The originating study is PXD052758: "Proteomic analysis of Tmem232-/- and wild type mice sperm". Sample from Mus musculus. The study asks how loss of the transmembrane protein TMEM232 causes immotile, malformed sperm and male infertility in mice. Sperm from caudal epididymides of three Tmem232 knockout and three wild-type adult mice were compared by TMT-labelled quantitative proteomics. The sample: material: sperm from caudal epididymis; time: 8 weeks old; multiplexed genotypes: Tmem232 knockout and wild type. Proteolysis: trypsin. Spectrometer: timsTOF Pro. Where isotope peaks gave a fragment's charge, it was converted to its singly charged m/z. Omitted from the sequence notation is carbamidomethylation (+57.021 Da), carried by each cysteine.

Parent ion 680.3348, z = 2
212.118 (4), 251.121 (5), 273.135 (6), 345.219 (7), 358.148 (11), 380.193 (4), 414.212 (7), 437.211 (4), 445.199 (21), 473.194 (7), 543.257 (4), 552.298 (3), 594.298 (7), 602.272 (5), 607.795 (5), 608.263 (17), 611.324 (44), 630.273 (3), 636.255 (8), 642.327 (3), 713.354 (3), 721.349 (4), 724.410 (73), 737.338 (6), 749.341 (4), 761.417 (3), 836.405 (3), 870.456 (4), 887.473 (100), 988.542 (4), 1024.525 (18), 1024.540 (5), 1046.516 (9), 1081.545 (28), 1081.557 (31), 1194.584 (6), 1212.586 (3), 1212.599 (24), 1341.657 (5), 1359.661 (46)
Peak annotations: [(345.219, "y3"), (611.324, "y5"), (724.410, "y6"), (887.473, "y7"), (1024.525, "y8"), (1081.557, "y9"), (1212.599, "y10"), (473.194, "b4"), (636.255, "b5"), (749.341, "b6"), (594.298, "y5-NH3"), (870.456, "y7-NH3"), (1194.584, "y10-H2O"), (251.121, "a2"), (445.199, "a4"), (608.263, "a5"), (721.349, "a6"), (1359.661, "parent"), (358.148, "int(GHY)"), (380.193, "int(LHE)"), (414.212, "int(HYL)"), (437.211, "int(HEVA)"), (543.257, "int(YLHE)")]
Assignment: FMGHYLHEVAR
ID confidence: 99%
Monoisotopic mass: 1358.6554 Da; Matched intensity: 82%; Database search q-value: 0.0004; Protein match: Albumin (Alb, P07724); Peptide ends: one end was not made by the enzyme; Order not fixed by the main ion series: H7-E8, V9-R11